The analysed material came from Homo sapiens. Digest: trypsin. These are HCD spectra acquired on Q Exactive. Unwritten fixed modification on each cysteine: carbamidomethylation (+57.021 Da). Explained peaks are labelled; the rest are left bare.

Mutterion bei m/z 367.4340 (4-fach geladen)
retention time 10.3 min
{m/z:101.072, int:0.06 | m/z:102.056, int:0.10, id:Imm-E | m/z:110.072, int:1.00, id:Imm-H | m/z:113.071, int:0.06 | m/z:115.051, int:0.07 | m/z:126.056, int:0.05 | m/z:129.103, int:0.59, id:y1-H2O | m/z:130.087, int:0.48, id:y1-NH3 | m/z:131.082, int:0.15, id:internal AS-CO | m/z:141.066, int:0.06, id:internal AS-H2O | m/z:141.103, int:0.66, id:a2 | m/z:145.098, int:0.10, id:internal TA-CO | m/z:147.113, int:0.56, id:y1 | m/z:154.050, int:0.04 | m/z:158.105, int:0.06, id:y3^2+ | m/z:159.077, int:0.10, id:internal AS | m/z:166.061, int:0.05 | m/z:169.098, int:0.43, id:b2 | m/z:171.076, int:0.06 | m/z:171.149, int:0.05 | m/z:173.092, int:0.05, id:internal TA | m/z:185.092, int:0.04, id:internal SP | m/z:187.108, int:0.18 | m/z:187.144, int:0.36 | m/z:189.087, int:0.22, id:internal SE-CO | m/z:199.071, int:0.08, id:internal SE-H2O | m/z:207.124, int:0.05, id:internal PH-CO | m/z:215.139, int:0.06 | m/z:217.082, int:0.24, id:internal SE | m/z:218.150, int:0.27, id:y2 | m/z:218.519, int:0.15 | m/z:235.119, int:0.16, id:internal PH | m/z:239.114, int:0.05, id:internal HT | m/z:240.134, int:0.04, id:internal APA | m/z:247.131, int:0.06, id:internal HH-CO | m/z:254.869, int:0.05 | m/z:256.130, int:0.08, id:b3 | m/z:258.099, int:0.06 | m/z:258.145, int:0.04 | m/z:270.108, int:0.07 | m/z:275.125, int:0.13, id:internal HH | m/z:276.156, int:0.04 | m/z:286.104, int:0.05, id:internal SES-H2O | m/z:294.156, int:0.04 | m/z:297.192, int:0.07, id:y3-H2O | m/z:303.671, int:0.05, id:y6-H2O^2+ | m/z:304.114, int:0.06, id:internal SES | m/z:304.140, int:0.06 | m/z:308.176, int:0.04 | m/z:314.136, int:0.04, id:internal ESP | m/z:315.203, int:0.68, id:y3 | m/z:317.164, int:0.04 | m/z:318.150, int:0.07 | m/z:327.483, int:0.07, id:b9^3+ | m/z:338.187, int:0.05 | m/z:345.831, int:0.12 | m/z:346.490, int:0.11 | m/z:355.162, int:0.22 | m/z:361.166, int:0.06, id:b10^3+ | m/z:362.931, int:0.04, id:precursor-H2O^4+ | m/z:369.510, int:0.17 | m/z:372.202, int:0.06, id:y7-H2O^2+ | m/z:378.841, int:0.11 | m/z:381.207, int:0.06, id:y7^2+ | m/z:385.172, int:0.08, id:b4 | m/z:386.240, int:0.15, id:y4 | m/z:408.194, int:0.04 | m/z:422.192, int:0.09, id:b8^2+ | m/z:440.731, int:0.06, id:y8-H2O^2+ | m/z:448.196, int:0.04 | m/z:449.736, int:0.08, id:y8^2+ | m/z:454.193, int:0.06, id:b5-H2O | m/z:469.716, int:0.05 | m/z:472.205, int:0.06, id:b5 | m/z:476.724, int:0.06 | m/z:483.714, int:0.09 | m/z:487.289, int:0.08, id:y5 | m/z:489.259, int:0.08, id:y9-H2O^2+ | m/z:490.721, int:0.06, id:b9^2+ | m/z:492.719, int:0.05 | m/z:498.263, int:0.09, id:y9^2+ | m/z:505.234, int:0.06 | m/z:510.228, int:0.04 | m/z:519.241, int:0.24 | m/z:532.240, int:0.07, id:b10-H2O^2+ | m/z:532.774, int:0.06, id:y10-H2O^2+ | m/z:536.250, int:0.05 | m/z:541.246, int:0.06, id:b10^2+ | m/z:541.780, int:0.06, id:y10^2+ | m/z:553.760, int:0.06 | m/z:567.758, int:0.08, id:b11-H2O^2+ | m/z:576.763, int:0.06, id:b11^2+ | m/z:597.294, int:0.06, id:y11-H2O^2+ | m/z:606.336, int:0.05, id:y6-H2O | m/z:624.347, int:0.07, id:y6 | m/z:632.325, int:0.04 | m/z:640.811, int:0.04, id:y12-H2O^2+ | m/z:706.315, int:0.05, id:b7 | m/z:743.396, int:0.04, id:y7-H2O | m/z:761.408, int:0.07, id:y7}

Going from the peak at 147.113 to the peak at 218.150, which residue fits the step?
The residue mass of alanine (A) is 71.037, which matches the gap of 71.037.

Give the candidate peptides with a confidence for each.
  PASESPHHHTAPAK	confident, 99%

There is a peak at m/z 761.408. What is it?
Peak m/z 761.408 -> y7: the last 7 residues (HHTAPAK), charge 1+.

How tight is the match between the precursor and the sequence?
We calculate m/z 367.4338, so the error is +0.5 ppm.

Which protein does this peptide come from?
Cystathionine beta-synthase (CBS, P35520), residues 59 to 72.